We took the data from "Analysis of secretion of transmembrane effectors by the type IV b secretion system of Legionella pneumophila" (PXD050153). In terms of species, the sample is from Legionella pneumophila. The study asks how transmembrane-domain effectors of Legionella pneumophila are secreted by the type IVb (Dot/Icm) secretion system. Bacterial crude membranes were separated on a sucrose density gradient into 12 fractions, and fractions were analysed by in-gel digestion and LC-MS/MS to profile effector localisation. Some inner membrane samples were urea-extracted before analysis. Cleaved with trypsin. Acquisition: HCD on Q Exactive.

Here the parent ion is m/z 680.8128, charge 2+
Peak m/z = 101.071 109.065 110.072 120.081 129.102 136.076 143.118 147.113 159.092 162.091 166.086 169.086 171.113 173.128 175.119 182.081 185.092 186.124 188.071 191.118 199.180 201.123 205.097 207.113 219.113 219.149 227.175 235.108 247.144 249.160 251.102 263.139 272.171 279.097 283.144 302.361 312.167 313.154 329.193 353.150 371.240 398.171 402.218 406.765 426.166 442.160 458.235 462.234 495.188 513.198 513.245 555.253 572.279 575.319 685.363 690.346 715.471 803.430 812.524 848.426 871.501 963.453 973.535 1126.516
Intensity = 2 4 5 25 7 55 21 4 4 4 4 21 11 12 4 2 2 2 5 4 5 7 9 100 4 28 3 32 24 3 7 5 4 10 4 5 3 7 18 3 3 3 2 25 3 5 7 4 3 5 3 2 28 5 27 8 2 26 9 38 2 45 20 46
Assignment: SFYDYLNEGPR (prob. 99%)
Modifications: none; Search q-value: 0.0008; Measured neutral mass: 1359.611 Da; Stretches of unproven order: S1-F2
Fragment ions: 175.119 (y(1)); 272.171 (y(2)); 329.193 (y(3)); 458.235 (y(4)); 572.279 (y(5)); 685.363 (y(6)); 848.426 (y(7)); 963.453 (y(8)); 1126.516 (y(9)); 235.108 (b(2)); 398.171 (b(3)); 513.198 (b(4)); 312.167 (y(3)-NH3); 555.253 (y(5)-NH3); 495.188 (b(4)-H2O); 207.113 (a(2)); 251.102 (internal-YD-CO); 279.097 (internal-YD); 426.166 (internal-FYD); 442.160 (internal-YDY); 120.081 (immonium F); 136.076 (immonium Y)